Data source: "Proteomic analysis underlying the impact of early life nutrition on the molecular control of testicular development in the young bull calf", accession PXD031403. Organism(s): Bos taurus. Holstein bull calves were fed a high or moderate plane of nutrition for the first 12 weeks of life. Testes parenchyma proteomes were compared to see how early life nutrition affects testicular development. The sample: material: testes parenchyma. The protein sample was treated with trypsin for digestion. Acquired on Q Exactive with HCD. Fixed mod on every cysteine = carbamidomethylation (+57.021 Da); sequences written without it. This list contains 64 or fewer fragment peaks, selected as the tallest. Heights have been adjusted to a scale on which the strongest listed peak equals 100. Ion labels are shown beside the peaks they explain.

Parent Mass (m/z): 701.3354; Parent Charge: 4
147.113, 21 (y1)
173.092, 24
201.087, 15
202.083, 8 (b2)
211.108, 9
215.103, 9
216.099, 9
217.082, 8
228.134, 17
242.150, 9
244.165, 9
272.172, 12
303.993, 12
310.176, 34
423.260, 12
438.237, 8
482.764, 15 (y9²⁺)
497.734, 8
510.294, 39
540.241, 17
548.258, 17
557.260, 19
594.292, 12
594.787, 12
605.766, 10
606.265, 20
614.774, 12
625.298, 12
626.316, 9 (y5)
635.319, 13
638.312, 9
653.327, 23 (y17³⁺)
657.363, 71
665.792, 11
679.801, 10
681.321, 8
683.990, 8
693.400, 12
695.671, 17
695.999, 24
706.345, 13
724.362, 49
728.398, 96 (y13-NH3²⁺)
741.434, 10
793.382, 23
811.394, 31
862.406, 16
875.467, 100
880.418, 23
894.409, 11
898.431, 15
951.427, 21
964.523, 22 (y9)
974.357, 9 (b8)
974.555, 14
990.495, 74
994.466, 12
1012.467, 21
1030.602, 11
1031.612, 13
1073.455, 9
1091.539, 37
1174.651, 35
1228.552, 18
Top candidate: NSDRPCDEVQEVVYFPAAVHDNLK
Estimated confidence: probable
Other contenders: none in contention
PTMs: only the fixed ones | Formula: C121H184N34O41S | From protein: Secernin-3 (SCRN3, Q17QS0) | Residues: 26-49 | Protein's organism: Bos taurus | Measured neutral mass: 2801.312 Da | Residues whose order the peaks leave open: N1-S2, D3-D7, V9-F15, P16-V19, H20-L23
Likely co-fragmented peptide: VDSHTLASSNTDFAFSLYK (3+), giving b2 215.103, y2 310.176, y3 423.260, y4 510.294, b5 540.241, y5 657.363, b7 724.362, b8 811.394, y7 875.467, b9 898.431, y8 990.495, b10 1012.467, y9 1091.539, b12 1228.552